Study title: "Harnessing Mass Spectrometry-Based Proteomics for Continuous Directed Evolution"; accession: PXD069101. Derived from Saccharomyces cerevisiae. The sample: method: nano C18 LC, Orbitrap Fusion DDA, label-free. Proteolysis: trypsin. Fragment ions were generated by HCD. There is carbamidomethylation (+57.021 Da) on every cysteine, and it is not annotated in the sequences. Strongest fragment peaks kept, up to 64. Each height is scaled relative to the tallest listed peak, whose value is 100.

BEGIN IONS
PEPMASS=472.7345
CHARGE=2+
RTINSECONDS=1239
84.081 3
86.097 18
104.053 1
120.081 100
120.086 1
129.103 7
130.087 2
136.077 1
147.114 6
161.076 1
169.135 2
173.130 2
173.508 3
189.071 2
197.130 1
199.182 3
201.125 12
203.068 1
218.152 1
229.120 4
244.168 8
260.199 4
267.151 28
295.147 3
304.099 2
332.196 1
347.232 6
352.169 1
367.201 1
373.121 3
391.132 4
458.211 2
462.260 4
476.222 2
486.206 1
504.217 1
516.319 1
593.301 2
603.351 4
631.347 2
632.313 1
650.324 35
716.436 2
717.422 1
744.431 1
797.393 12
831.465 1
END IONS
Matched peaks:
147.114 → y1
260.199 → y2
347.232 → y3
462.260 → y4
593.301 → y5
650.324 → y6
797.393 → y7
295.147 → b2
352.169 → b3
129.103 → y1-H2O
130.087 → y1-NH3
632.313 → y6-H2O
267.151 → a2
161.076 → internal GM-CO
173.130 → internal SL-CO
189.071 → internal GM
201.125 → internal SL
203.068 → internal DS
304.099 → internal GMD
391.132 → internal GMDS
84.081 → imm(K-NH3)
86.097 → imm(L/I)
104.053 → imm(M)
120.081 → imm(F)
Top candidate: FFGMDSLK
ID confidence: 0.99
Also possible: none in contention
PTMs: none; Formula: C44H65N9O12S; Precursor error: +7.5 ppm; Explained intensity: 84%; Cleavages seen: 7 of 7; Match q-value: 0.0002; From protein: Phosphatidylethanolamine N-methyltransferase (CHO2, P05374); Position in protein: 821-828; Species: Saccharomyces cerevisiae; Precursor neutral mass: 943.454 Da; Residues whose order the peaks leave open: none